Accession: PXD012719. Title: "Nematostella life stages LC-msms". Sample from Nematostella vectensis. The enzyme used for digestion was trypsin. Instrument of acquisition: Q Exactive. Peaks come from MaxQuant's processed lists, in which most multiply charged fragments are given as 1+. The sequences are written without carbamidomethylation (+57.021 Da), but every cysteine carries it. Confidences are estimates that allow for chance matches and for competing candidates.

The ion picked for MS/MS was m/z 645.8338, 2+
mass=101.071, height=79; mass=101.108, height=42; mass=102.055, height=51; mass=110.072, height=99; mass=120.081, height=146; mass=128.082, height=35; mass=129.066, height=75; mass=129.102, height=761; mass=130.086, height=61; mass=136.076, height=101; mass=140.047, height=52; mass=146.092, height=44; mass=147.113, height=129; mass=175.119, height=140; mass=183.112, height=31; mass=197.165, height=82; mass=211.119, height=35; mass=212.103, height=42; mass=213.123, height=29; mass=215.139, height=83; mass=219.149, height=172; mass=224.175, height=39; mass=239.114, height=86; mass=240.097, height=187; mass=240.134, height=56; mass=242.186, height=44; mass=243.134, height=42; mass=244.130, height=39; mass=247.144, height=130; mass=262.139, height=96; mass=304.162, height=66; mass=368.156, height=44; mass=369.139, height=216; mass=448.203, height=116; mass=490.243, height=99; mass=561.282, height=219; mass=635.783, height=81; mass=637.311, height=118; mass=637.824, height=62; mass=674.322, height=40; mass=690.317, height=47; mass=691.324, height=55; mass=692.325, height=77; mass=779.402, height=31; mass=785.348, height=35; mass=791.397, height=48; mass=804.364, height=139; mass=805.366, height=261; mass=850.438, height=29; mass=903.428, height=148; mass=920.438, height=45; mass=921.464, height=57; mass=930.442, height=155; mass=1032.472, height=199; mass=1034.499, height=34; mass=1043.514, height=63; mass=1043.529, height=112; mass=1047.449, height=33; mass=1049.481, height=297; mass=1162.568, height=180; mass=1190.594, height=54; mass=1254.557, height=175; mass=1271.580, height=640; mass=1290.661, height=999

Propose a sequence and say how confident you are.
KIEEVMIGEDK
Estimated confidence: almost certain
Not ruled out: -

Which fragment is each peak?
101.108,a1
102.055,immonium E
129.102,y1-H2O
130.086,y1-NH3
147.113,y1
224.175,b2-H2O
242.186,b2
244.130,y2-H2O
262.139,y2
448.203,y4
561.282,y5
674.322,y6-H2O
692.325,y6
791.397,y7
920.438,y8
1049.481,y9
1162.568,y10
1290.661,p